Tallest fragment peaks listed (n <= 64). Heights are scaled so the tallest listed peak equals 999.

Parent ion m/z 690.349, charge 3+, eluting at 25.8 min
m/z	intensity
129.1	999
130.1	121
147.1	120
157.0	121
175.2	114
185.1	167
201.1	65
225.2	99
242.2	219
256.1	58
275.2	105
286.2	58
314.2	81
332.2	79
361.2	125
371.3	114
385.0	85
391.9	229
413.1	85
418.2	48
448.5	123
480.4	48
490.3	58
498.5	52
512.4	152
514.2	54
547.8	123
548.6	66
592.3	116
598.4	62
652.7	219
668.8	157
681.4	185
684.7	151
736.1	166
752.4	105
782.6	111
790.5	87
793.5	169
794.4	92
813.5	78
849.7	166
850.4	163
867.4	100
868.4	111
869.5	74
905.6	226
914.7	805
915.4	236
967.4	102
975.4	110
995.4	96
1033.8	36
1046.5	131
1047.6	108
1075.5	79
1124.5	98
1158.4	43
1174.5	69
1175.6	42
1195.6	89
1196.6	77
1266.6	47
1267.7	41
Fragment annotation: 175.2: y1, 225.2: b2-NH3, 242.2: b2, 361.2: y2, 371.3: b3, 490.3: y3, 684.7: precursor-H2O(3+), 736.1: y11(2+), 790.5: b13(2+), 793.5: y12(2+), 850.4: y13(2+), 905.6: y14-H2O(2+), 914.7: y14(2+), 1075.5: y8, 1195.6: y9-NH3, 1196.6: y9-NH3 13C
First choice: LKELDEEHSQELKEWR
Certainty: firm, 99%
Modified residues: none; Molecular formula: C90H141N25O31; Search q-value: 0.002; Organism: Homo sapiens; Residues the ladder does not order: L1-K2, E6-H8, S9-K13

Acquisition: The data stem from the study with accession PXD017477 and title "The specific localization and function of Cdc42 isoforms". The specimen is from Homo sapiens. Experimental condition: strain: HEK; material: cell lysate; extract: GFP-Trap immunoprecipitation, on-bead trypsin/LysC digest; time: 2 days after transfection. Cleavage enzyme: trypsin. MS2 spectra: HCD, acquired on Orbitrap Fusion. Fragment m/z values are accurate only to about 0.5.